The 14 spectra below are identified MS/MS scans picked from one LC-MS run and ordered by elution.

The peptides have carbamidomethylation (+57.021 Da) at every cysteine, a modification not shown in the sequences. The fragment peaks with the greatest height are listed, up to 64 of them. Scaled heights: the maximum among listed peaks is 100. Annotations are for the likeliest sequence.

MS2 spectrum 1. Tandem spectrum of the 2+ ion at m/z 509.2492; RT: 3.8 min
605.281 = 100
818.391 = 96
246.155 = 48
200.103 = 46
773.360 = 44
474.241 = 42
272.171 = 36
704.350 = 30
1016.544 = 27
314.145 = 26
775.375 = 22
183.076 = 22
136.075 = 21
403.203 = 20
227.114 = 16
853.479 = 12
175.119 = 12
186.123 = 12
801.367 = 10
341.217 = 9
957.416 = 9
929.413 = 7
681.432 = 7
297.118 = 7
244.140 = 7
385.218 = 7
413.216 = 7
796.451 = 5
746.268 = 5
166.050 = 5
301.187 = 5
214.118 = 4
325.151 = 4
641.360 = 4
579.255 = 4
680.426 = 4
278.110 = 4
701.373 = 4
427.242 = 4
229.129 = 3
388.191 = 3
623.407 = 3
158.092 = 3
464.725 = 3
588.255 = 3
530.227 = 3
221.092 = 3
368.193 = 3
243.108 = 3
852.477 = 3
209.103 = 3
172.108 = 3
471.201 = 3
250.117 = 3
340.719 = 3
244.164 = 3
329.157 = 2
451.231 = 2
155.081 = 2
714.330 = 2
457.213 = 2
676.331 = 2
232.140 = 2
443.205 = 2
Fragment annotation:
| m/z | ion |
|---|---|
| 175.119 | y1 +R |
| 232.140 | y2 +G |
| 403.203 | y4 +GN |
| 474.241 | y5 +A |
| 605.281 | y6 +M |
| 704.350 | y7 +V |
| 818.391 | y8 +N |
| 200.103 | b2 +AQ |
| 314.145 | b3 +N |
| 413.216 | b4 +V |
| 158.092 | y1-NH3 |
| 329.157 | y3-NH3 |
| 457.213 | y5-NH3 |
| 588.255 | y6-NH3 |
| 801.367 | y8-NH3 |
| 183.076 | b2-NH3 |
| 297.118 | b3-NH3 |
| 172.108 | a2 |
| 385.218 | a4 |
| 186.123 | internal-NV-CO |
| 214.118 | internal-NV |
| 243.108 | internal-QN |
Match: AQNVMAGNGR
ID confidence: 0.99
Mass error: +1.7 ppm
Explained intensity: 56%
Observed mass: 1016.484 Da

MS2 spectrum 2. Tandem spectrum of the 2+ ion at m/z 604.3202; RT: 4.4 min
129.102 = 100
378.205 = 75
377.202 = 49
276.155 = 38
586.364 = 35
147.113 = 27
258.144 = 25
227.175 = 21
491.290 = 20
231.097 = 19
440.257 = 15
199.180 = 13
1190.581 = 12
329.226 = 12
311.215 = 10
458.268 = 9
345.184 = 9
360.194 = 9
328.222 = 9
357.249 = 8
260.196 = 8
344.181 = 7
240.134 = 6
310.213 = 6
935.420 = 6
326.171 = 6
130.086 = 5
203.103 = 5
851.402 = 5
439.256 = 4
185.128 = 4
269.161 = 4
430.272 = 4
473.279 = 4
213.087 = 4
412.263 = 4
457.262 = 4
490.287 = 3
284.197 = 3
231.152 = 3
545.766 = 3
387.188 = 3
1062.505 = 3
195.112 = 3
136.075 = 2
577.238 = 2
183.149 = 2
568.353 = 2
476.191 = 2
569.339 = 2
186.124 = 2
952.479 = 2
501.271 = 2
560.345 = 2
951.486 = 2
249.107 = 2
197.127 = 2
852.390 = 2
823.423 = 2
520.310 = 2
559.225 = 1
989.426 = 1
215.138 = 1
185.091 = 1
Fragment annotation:
| m/z | ion |
|---|---|
| 147.113 | y1 +K |
| 260.196 | y2 +I |
| 357.249 | y3 +P |
| 520.310 | y4 +Y |
| 823.423 | y7 +DST |
| 951.486 | y8 +Q |
| 851.402 | b7 |
| 129.102 | y1-H2O |
| 130.086 | y1-NH3 |
| 1062.505 | y9-NH3 |
| 240.134 | b2-NH3 |
| 136.075 | imm Y |
Match: KQQDSTYPIK
ID confidence: 0.90
Mass error: +1.2 ppm
Explained intensity: 26%
Observed mass: 1206.626 Da

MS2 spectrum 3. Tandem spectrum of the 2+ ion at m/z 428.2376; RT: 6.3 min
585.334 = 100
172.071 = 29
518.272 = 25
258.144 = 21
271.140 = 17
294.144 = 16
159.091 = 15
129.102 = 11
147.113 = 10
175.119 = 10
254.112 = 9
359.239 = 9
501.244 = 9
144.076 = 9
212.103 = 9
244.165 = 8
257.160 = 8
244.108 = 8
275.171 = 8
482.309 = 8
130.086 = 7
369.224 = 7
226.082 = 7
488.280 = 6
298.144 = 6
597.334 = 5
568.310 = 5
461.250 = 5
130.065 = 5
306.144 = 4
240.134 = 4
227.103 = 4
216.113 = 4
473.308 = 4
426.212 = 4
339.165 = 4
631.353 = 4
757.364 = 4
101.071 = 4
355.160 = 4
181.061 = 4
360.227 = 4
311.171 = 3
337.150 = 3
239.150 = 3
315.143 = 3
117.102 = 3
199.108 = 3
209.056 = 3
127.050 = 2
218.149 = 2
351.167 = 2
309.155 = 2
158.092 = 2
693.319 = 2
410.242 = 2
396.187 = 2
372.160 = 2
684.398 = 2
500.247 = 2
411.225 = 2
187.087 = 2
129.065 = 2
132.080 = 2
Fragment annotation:
| m/z | ion |
|---|---|
| 175.119 | y1 +R |
| 359.239 | y3 +AL |
| 488.280 | y4 +E |
| 585.334 | y5 +P |
| 684.398 | y6 +V |
| 172.071 | b2 +NG |
| 271.140 | b3 +V |
| 158.092 | y1-NH3 |
| 568.310 | y5-NH3 |
| 254.112 | b3-NH3 |
| 351.167 | b4-NH3 |
| 144.076 | a2 |
| 199.108 | internal-PE-CO |
| 227.103 | internal-PE |
| 411.225 | internal-PEAL |
Match: NGVPEALR
ID confidence: 0.99
Mass error: -0.4 ppm
Explained intensity: 42%
Observed mass: 854.461 Da

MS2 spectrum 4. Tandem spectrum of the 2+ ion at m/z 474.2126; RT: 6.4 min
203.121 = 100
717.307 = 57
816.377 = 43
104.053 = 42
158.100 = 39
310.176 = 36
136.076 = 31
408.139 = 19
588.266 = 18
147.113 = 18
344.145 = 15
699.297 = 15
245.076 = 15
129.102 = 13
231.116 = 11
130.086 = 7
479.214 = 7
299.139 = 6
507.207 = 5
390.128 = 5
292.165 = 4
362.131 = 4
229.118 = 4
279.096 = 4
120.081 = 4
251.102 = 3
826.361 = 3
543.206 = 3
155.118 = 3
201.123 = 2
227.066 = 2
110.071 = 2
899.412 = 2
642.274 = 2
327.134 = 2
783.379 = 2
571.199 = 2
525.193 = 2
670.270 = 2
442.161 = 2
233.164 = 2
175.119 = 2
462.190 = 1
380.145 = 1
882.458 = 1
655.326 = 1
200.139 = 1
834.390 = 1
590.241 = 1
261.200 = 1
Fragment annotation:
| m/z | ion |
|---|---|
| 147.113 | y1 +K |
| 310.176 | y2 +Y |
| 588.266 | y4 +DY |
| 717.307 | y5 +E |
| 816.377 | y6 +V |
| 231.116 | b2 +MV |
| 129.102 | y1-H2O |
| 130.086 | y1-NH3 |
| 292.165 | y2-H2O |
| 699.297 | y5-H2O |
| 203.121 | a2 |
| 201.123 | internal-VE-CO |
| 227.066 | internal-ED-H2O |
| 229.118 | internal-VE |
| 245.076 | internal-ED |
| 251.102 | internal-DY-CO |
| 279.096 | internal-DY |
| 299.139 | internal-YY-CO |
| 327.134 | internal-YY |
| 344.145 | internal-VED |
| 390.128 | internal-EDY-H2O |
| 408.139 | internal-EDY |
| 442.161 | internal-DYY |
| 507.207 | internal-VEDY |
| 571.199 | internal-EDYY |
| 104.053 | imm M |
| 136.076 | imm Y |
Match: MVEDYYK
ID confidence: 0.99
Mass error: +0.0 ppm
Explained intensity: 85%
Observed mass: 946.411 Da

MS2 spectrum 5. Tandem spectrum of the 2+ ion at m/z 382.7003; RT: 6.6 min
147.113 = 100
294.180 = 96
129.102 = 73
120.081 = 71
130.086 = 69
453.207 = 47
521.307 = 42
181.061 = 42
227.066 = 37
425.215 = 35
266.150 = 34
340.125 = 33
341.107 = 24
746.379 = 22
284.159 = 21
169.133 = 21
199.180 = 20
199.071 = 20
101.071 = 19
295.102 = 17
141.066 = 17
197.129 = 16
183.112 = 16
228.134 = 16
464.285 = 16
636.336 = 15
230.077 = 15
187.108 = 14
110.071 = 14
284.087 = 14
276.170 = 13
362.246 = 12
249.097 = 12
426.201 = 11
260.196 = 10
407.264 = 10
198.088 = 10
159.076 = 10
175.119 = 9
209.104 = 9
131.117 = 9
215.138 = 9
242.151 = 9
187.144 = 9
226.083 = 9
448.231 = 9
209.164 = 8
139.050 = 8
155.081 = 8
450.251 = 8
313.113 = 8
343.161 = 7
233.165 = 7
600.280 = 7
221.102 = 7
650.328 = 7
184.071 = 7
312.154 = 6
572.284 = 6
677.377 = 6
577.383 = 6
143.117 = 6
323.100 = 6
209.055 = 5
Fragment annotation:
| m/z | ion |
|---|---|
| 147.113 | y1 +K |
| 294.180 | y2 +F |
| 407.264 | y3 +L |
| 464.285 | y4 +G |
| 521.307 | y5 +G |
| 636.336 | y6 +D |
| 129.102 | y1-H2O |
| 130.086 | y1-NH3 |
| 276.170 | y2-H2O |
| 226.083 | b2-H2O |
| 227.066 | b2-NH3 |
| 284.087 | b3-NH3 |
| 340.125 | b4-H2O |
| 341.107 | b4-NH3 |
| 453.207 | b5-H2O |
| 600.280 | b6-H2O |
| 101.071 | a1 |
| 228.134 | internal-GGL |
| 230.077 | internal-DGG |
| 343.161 | internal-DGGL |
| 120.081 | imm F |
Match: QDGGLFK
ID confidence: 0.99
Mass error: -0.5 ppm
Explained intensity: 57%
Observed mass: 763.386 Da

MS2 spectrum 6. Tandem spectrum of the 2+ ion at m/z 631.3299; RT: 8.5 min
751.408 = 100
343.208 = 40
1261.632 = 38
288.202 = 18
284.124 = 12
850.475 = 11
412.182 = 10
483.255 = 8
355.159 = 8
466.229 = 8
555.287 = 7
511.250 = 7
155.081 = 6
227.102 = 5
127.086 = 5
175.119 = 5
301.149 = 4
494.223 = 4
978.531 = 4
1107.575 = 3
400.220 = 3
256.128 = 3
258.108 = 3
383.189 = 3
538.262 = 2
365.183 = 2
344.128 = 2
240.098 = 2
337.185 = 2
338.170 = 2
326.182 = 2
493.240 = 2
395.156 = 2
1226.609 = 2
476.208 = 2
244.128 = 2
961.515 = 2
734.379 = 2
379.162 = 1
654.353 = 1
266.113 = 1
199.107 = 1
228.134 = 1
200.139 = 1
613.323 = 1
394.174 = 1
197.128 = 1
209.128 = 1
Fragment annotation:
| m/z | ion |
|---|---|
| 175.119 | y1 +R |
| 343.208 | y3 +PA |
| 555.287 | y5 +PD |
| 654.353 | y6 +V |
| 751.408 | y7 +P |
| 850.475 | y8 +V |
| 978.531 | y9 +Q |
| 1107.575 | y10 +E |
| 155.081 | b2 +GP |
| 284.124 | b3 +E |
| 412.182 | b4 +Q |
| 511.250 | b5 +V |
| 326.182 | y3-NH3 |
| 538.262 | y5-NH3 |
| 734.379 | y7-NH3 |
| 961.515 | y9-NH3 |
| 266.113 | b3-H2O |
| 394.174 | b4-H2O |
| 395.156 | b4-NH3 |
| 493.240 | b5-H2O |
| 494.223 | b5-NH3 |
| 127.086 | a2 |
| 256.128 | a3 |
| 483.255 | a5 |
| 197.128 | internal-VP |
| 199.107 | internal-PE-CO |
| 200.139 | internal-QV-CO |
| 227.102 | internal-PE |
| 228.134 | internal-QV |
| 240.098 | internal-EQ-H2O |
| 258.108 | internal-EQ |
| 355.159 | internal-PEQ |
Match: GPEQVPVPDPAR
ID confidence: 0.99
Mass error: -0.8 ppm
Explained intensity: 74%
Observed mass: 1260.645 Da

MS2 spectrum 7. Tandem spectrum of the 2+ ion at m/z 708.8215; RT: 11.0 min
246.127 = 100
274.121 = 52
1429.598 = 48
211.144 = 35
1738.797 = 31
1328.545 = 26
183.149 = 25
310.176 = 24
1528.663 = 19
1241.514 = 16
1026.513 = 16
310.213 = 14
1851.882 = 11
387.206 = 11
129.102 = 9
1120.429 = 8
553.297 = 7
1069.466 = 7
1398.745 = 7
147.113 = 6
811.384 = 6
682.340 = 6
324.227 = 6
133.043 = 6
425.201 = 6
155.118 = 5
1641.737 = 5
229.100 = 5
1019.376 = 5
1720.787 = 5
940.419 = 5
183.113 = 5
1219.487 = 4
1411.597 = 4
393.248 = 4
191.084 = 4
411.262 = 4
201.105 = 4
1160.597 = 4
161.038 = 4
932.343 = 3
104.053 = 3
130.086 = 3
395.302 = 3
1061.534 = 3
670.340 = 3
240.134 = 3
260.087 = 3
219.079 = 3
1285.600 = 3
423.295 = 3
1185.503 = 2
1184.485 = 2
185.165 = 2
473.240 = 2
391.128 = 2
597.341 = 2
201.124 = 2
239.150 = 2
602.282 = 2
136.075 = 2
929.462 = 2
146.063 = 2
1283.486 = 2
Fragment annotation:
| m/z | ion |
|---|---|
| 147.113 | y1 +K |
| 310.176 | y2 +Y |
| 473.240 | y3 +Y |
| 602.282 | y4 +E |
| 929.462 | y7 +DVL |
| 1026.513 | y8 +P |
| 1285.600 | y11 +SGD |
| 219.079 | b2 +MS |
| 391.128 | b4 +GD |
| 129.102 | y1-H2O |
| 130.086 | y1-NH3 |
| 191.084 | a2 |
| 104.053 | imm M |
| 136.075 | imm Y |
Match: MSGDPDVLEYYK
ID confidence: 0.90
Mass error: +0.4 ppm
Explained intensity: 13%
Observed mass: 1415.628 Da

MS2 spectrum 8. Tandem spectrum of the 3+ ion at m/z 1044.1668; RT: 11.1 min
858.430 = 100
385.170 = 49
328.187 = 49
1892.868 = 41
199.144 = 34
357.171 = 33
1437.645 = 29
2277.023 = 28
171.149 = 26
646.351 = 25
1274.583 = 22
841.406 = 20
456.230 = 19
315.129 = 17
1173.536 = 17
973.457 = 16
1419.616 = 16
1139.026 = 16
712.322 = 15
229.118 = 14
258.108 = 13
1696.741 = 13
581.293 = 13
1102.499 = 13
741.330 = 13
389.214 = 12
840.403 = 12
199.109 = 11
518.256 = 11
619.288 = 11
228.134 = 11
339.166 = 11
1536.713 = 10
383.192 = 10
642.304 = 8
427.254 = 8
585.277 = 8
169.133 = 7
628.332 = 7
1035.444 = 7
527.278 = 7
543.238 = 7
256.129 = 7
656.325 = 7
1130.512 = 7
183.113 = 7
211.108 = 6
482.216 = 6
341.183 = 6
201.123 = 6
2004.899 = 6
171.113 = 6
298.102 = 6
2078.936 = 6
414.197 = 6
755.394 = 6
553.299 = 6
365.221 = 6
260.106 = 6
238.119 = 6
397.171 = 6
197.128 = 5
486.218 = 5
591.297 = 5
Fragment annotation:
| m/z | ion |
|---|---|
| 389.214 | y3 +NQK |
| 518.256 | y4 +E |
| 646.351 | y5 +K |
| 858.430 | y7 +PD |
| 973.457 | y8 +D |
| 1102.499 | y9 +E |
| 1173.536 | y10 +A |
| 1274.583 | y11 +T |
| 1437.645 | y12 +Y |
| 1536.713 | y13 +V |
| 1696.741 | y14 +C |
| 1892.868 | y16 +PV |
| 2078.936 | y18 +GE |
| 2277.023 | y20 +PT |
| 1139.026 | y20^2+ |
| 199.144 | b2 +VV |
| 328.187 | b3 +E |
| 427.254 | b4 +V |
| 841.406 | y7-NH3 |
| 543.238 | y9-NH3^2+ |
| 2004.899 | y17-NH3 |
| 1130.512 | y20-NH3^2+ |
| 171.149 | a2 |
| 169.133 | internal-PV-CO |
| 171.113 | internal-GI |
| 197.128 | internal-PV |
| 199.109 | internal-PT |
| 201.123 | internal-VE-CO |
| 211.108 | internal-VE-H2O |
| 228.134 | internal-VQ |
| 229.118 | internal-VE |
| 238.119 | internal-PTG-H2O |
| 256.129 | internal-PTG |
| 258.108 | internal-QE |
| 260.106 | internal-VC |
| 315.129 | internal-QEG |
| 341.183 | internal-PDK |
| 383.192 | internal-GEPV |
| 385.170 | internal-PTGE |
| 414.197 | internal-VQEG |
| 456.230 | internal-PVCV |
| 486.218 | internal-EVQE |
| 581.293 | internal-PTGEPV |
| 619.288 | internal-PVCVY |
| 712.322 | internal-PDKENQ |
Match: VVEVQEGIPTGEPVCVYTAEDPDKENQK
ID confidence: 0.99
Mass error: -0.8 ppm
Explained intensity: 81%
Observed mass: 3129.479 Da

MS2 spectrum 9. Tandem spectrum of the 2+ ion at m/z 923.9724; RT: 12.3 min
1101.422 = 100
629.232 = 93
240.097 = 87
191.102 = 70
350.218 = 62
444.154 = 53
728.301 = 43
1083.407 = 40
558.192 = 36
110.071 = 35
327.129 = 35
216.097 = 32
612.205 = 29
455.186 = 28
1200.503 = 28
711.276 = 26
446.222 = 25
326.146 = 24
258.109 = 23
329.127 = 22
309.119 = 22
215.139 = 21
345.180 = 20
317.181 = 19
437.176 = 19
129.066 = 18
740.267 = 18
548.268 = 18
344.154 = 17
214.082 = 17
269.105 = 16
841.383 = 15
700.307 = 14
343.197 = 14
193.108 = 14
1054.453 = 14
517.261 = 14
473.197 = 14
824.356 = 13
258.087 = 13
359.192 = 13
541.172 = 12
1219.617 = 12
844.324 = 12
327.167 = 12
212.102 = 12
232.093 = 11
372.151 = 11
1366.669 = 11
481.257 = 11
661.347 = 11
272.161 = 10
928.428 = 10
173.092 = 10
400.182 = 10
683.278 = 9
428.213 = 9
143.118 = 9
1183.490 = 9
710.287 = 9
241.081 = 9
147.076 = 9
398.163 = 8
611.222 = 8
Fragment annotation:
| m/z | ion |
|---|---|
| 548.268 | y5 |
| 661.347 | y6 +L |
| 1219.617 | y12 |
| 1366.669 | y13 +F |
| 350.218 | b3 +VIH |
| 481.257 | b4 +M |
| 110.071 | imm H |
Match: VIHMFSTAEGLLTQGDK
ID confidence: 0.90
Mass error: +0.4 ppm
Explained intensity: 11%
Observed mass: 1845.930 Da

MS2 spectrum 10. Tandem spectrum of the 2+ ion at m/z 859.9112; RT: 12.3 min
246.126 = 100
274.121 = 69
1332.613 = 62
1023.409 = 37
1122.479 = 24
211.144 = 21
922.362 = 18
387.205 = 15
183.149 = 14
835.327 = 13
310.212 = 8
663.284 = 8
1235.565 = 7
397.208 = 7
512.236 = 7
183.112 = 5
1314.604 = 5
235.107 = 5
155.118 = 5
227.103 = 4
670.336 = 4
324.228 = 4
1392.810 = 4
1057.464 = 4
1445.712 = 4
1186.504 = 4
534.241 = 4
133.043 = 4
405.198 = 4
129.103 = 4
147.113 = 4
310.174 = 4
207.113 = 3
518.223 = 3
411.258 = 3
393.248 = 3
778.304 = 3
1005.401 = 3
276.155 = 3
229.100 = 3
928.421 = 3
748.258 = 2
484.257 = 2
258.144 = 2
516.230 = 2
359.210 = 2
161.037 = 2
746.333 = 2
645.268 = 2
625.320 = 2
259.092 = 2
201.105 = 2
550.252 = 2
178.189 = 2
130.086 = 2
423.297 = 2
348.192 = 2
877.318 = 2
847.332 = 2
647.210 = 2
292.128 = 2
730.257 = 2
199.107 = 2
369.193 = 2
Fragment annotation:
| m/z | ion |
|---|---|
| 147.113 | y1 +K |
| 276.155 | y2 +E |
| 405.198 | y3 +E |
| 534.241 | y4 +E |
| 663.284 | y5 +E |
| 778.304 | y6 +D |
| 835.327 | y7 +G |
| 922.362 | y8 +S |
| 1023.409 | y9 +T |
| 1122.479 | y10 +V |
| 1235.565 | y11 +L |
| 1332.613 | y12 +P |
| 1445.712 | y13 +L |
| 274.121 | b2 +CI |
| 387.205 | b3 +L |
| 484.257 | b4 +P |
| 129.103 | y1-H2O |
| 130.086 | y1-NH3 |
| 258.144 | y2-H2O |
| 516.230 | y4-H2O |
| 645.268 | y5-H2O |
| 1005.401 | y9-H2O |
| 369.193 | b3-H2O |
| 133.043 | a1 |
| 246.126 | a2 |
| 359.210 | a3 |
| 183.149 | internal-LP-CO |
| 211.144 | internal-LP |
| 259.092 | internal-EE |
| 310.212 | internal-PLV |
| 324.228 | internal-ILP |
| 411.258 | internal-PLVT |
| 423.297 | internal-LPLV |
Match: CILPLVTSGDEEEEK
ID confidence: 0.99
Mass error: -0.1 ppm
Explained intensity: 82%
Observed mass: 1717.808 Da

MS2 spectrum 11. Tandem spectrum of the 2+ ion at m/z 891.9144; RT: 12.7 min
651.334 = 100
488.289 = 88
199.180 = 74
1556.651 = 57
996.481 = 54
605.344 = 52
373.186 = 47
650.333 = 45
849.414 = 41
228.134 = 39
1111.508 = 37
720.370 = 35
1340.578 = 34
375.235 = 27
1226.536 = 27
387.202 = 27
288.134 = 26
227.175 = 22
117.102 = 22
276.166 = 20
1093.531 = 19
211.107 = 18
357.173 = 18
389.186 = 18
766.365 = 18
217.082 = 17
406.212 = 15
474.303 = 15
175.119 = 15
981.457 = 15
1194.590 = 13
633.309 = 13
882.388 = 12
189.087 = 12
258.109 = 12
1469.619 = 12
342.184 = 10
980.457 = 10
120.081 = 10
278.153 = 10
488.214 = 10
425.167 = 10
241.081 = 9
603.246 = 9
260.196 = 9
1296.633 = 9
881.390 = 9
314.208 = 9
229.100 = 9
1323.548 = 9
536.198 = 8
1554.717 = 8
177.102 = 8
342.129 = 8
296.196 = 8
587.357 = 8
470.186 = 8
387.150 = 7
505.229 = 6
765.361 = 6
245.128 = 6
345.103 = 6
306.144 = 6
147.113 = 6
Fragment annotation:
| m/z | ion |
|---|---|
| 175.119 | y1 +R |
| 276.166 | y2 +T |
| 375.235 | y3 +V |
| 474.303 | y4 +V |
| 605.344 | y5 +M |
| 720.370 | y6 +D |
| 849.414 | y7 +E |
| 996.481 | y8 +F |
| 1111.508 | y9 +D |
| 1226.536 | y10 +D |
| 1340.578 | y11 +N |
| 1469.619 | y12 +E |
| 1556.651 | y13 +S |
| 227.175 | b2 +LI |
| 314.208 | b3 +S |
| 1323.548 | y11-NH3 |
| 296.196 | b3-H2O |
| 199.180 | a2 |
| 189.087 | internal-SE-CO |
| 217.082 | internal-SE |
| 345.103 | internal-NDD |
| 120.081 | imm F |
Match: LISENDDFEDMVVTR
ID confidence: 0.99
Mass error: +0.0 ppm
Explained intensity: 44%
Observed mass: 1781.814 Da

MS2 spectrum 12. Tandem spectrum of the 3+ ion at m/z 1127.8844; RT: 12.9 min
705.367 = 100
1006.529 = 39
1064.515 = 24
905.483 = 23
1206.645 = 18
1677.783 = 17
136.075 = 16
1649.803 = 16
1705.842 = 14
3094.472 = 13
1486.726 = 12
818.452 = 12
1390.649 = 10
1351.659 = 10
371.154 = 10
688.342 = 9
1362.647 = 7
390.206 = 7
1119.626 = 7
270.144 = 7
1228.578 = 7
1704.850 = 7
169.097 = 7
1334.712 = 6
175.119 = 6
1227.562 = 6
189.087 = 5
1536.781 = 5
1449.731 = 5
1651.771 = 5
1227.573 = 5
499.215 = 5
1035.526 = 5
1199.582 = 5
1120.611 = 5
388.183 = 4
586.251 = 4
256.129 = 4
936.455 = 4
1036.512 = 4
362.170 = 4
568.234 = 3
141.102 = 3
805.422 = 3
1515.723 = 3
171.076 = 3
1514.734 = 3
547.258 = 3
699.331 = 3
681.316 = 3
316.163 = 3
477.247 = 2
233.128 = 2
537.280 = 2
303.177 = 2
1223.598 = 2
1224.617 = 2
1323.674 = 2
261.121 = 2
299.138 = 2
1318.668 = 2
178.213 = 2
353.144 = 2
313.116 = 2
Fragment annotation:
| m/z | ion |
|---|---|
| 175.119 | y1 +R |
| 303.177 | y2 +Q |
| 390.206 | y3 +S |
| 537.280 | y4 +F |
| 705.367 | y6 +PA |
| 818.452 | y7 +I |
| 905.483 | y8 +S |
| 1006.529 | y9 +T |
| 1119.626 | y10 +L |
| 1206.645 | y11 +S |
| 1334.712 | y12 +Q |
| 1449.731 | y13 +D |
| 1536.781 | y14 +S |
| 1704.850 | y16 +PA |
| 3094.472 | y27 |
| 189.087 | b2 +TS |
| 805.422 | b7 |
| 1223.598 | b11 |
| 1351.659 | b12 +Q |
| 1514.734 | b13 +Y |
| 1677.783 | b14 +Y |
| 688.342 | y6-NH3 |
| 171.076 | b2-H2O |
| 270.144 | b3-H2O |
| 1323.674 | a12 |
| 1486.726 | a13 |
| 1649.803 | a14 |
| 141.102 | internal-PA-CO |
| 169.097 | internal-PA |
| 233.128 | internal-PY-CO |
| 256.129 | internal-PAS |
| 261.121 | internal-PY |
| 316.163 | internal-PAF |
| 362.170 | internal-PYT |
| 371.154 | internal-PASD |
| 499.215 | internal-PASDQ |
| 136.075 | imm Y |
| 1705.842 | y16 13C |
Match: TSVPYTRPSYAQYYPASDQSLTSIPAFSQR
ID confidence: 0.99
Mass error: +0.0 ppm
Explained intensity: 77%
Observed mass: 3380.631 Da

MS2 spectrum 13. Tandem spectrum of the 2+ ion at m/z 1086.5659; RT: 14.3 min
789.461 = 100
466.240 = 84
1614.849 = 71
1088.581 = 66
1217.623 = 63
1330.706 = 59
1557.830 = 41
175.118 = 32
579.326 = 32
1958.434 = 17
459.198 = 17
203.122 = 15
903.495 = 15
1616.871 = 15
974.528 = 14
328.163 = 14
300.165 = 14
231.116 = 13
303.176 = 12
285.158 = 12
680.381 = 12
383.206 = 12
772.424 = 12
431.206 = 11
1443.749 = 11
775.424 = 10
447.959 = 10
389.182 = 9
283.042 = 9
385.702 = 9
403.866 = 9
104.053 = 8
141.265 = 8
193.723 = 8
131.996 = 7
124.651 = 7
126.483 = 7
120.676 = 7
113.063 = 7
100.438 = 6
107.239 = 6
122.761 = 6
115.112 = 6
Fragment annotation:
| m/z | ion |
|---|---|
| 175.118 | y1 +R |
| 303.176 | y2 +Q |
| 466.240 | y3 +Y |
| 579.326 | y4 +I |
| 789.461 | y6 +PL |
| 903.495 | y7 +N |
| 974.528 | y8 +A |
| 1088.581 | y9 +N |
| 1217.623 | y10 +E |
| 1330.706 | y11 +L |
| 1557.830 | y14 +GGL |
| 1614.849 | y15 +G |
| 231.116 | b2 +MV |
| 459.198 | b6 |
| 772.424 | y6-NH3 |
| 203.122 | a2 |
| 431.206 | a6 |
| 104.053 | imm M |
Match: MVGGGGVGGGLLENANPLIYQR
ID confidence: 0.99
Mass error: +0.7 ppm
Explained intensity: 74%
Observed mass: 2171.117 Da

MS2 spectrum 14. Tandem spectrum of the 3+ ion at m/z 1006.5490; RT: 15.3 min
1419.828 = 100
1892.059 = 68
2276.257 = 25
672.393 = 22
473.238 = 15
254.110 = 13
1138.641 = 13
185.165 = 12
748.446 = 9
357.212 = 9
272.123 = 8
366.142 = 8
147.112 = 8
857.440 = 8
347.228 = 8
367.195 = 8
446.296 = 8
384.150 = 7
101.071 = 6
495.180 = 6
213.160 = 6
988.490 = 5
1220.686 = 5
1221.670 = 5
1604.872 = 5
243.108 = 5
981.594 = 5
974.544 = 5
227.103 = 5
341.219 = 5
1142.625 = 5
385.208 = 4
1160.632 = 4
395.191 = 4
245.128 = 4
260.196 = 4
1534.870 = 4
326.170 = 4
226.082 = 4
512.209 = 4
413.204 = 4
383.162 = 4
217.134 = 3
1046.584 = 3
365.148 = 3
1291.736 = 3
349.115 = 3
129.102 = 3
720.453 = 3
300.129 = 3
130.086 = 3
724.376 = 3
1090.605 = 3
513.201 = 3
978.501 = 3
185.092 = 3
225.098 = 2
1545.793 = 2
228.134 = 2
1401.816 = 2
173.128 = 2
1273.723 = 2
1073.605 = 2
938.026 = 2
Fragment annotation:
| m/z | ion |
|---|---|
| 147.112 | y1 +K |
| 260.196 | y2 +I |
| 347.228 | y3 +S |
| 446.296 | y4 +V |
| 672.393 | y6 +PE |
| 981.594 | y9 +PLV |
| 1419.828 | y13 |
| 1534.870 | y14 +D |
| 1892.059 | y17 +PFL |
| 1046.584 | y19^2+ +SL |
| 2276.257 | y21 +PS |
| 1138.641 | y21^2+ |
| 213.160 | b2 +LV |
| 341.219 | b3 +Q |
| 129.102 | y1-H2O |
| 130.086 | y1-NH3 |
| 1401.816 | y13-H2O |
| 938.026 | y17-NH3^2+ |
| 185.165 | a2 |
| 185.092 | internal-PS |
| 217.134 | internal-PF-CO |
| 227.103 | internal-EP |
| 228.134 | internal-VQ |
| 243.108 | internal-QN |
| 245.128 | internal-PF |
| 254.110 | internal-PSS-H2O |
| 272.123 | internal-PSS |
| 300.129 | internal-QNG |
| 326.170 | internal-LDP |
| 385.208 | internal-PSSL |
| 413.204 | internal-PEVS |
| 473.238 | internal-PFLD |
| 101.071 | imm Q |
Match: LVQNGTEPSSLPFLDPNARPLVPEVSIK
ID confidence: 0.90
Mass error: +0.6 ppm
Explained intensity: 73%
Observed mass: 3016.625 Da

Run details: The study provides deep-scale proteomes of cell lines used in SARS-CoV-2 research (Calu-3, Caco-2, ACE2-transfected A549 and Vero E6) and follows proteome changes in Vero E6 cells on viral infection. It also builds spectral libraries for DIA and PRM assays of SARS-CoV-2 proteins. Proteolysis was carried out with trypsin. Analysis was carried out on Orbitrap Fusion Lumos.